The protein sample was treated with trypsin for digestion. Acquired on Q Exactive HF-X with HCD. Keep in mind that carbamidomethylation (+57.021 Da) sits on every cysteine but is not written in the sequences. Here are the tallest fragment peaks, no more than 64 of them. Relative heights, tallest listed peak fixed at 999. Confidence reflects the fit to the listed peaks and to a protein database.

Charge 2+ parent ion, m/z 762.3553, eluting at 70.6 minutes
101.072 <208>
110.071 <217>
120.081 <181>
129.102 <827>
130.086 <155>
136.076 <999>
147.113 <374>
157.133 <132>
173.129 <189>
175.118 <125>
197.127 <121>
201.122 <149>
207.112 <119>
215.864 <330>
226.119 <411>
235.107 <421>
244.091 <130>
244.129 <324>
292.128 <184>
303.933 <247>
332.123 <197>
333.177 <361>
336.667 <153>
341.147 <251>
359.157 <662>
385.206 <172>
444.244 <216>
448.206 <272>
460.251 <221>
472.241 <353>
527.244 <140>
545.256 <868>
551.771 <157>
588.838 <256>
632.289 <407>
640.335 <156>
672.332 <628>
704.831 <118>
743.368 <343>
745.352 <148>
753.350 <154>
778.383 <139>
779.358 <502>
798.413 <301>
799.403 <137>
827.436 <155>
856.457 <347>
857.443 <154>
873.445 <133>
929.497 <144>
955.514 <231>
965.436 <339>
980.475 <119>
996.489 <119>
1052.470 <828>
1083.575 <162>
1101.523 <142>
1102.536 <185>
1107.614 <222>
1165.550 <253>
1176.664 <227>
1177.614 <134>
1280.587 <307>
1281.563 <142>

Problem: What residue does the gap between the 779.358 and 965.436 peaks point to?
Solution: Measured gap 186.078 versus residue mass 186.079: a match to tryptophan (W).

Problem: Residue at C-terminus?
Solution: K (lysine).

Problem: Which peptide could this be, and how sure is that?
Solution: DKDISWFSPN(deam)GEK [99%]

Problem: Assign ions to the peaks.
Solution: 147.113 is y1 | 333.177 is y3 | 448.206 is y4 | 545.256 is y5 | 632.289 is y6 | 779.358 is y7 | 965.436 is y8 | 1052.470 is y9 | 1165.550 is y10 | 1280.587 is y11 | 244.129 is b2 | 359.157 is b3 | 472.241 is b4 | 745.352 is b6 | 129.102 is y1-H2O | 130.086 is y1-NH3 | 527.244 is y5-H2O | 226.119 is b2-H2O | 341.147 is b3-H2O | 444.244 is a4 | 753.350 is p-H2O 2+ | 173.129 is internal-IS-CO | 201.122 is internal-IS | 207.112 is internal-FS-CO | 235.107 is internal-FS | 120.081 is imm(F)

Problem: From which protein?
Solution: Neural cell adhesion molecule 1 (Ncam1, P13595), residues 49 to 61.

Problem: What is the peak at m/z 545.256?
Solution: What appears at m/z 545.256 is y5, namely the last 5 residues (PNGEK), charge 1+.